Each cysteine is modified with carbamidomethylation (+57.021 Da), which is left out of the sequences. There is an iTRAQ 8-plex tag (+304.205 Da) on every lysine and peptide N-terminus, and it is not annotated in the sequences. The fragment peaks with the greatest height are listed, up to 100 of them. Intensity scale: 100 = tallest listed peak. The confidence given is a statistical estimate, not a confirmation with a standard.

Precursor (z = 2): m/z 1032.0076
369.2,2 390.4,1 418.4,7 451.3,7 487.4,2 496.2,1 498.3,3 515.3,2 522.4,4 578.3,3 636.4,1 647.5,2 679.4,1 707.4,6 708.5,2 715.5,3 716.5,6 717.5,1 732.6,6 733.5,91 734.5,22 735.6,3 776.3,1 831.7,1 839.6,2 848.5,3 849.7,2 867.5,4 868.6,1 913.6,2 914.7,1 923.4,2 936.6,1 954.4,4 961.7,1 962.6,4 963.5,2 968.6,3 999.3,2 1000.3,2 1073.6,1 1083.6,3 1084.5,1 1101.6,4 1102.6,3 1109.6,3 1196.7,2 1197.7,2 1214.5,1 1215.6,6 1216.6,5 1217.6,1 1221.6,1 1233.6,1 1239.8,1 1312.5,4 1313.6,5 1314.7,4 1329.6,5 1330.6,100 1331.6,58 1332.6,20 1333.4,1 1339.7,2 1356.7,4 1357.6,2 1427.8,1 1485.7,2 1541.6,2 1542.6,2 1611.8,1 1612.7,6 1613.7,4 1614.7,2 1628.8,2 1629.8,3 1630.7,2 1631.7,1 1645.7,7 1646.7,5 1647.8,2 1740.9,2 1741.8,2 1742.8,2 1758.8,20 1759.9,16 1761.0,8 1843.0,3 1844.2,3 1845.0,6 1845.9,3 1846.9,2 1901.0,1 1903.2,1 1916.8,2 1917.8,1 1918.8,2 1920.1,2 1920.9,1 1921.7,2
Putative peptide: LCECSFNDPNAK
Certainty: almost certain
Error: -3.2 ppm; Intensity explained: 70%; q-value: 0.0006; Protein match: Zinc finger RNA-binding protein (Zfr, Q562A2); Protein positions: 585-596; Measured neutral mass: 2062.001 Da; Residues the ladder does not order: none
Assigned peaks:
mz,ion
418.4,b1
451.3,y1
522.4,y2
578.3,b2
636.4,y3
707.4,b3
708.5,b3 isotope
715.5,y4-H2O
716.5,y4-NH3
717.5,y4-NH3 isotope
733.5,y4
734.5,y4 isotope
848.5,y5
849.7,y5 isotope
867.5,b4
868.6,b4 isotope
954.4,b5
962.6,y6
963.5,y6 isotope
1083.6,b6-H2O
1084.5,b6-H2O isotope
1101.6,b6
1102.6,b6 isotope
1109.6,y7
1196.7,y8
1215.6,b7
1216.6,b7 isotope
1312.5,b8-H2O
1313.6,b8-NH3
1314.7,b8-NH3 isotope
1330.6,b8
1331.6,b8 isotope
1356.7,y9
1357.6,y9 isotope
1485.7,y10
1541.6,b10
1542.6,b10 isotope
1612.7,b11
1613.7,b11 isotope
1645.7,y11
1646.7,y11 isotope

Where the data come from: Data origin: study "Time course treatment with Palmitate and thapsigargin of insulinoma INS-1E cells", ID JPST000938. organism=Rattus rattus. Sample conditions: material: INS-1E insulinoma cells; strain: INS-1E. The protein sample was treated with trypsin for digestion. Mass spectrometer: LTQ Orbitrap Velos. Fragmentation method: CID. Fragment m/z values are accurate only to about 0.5.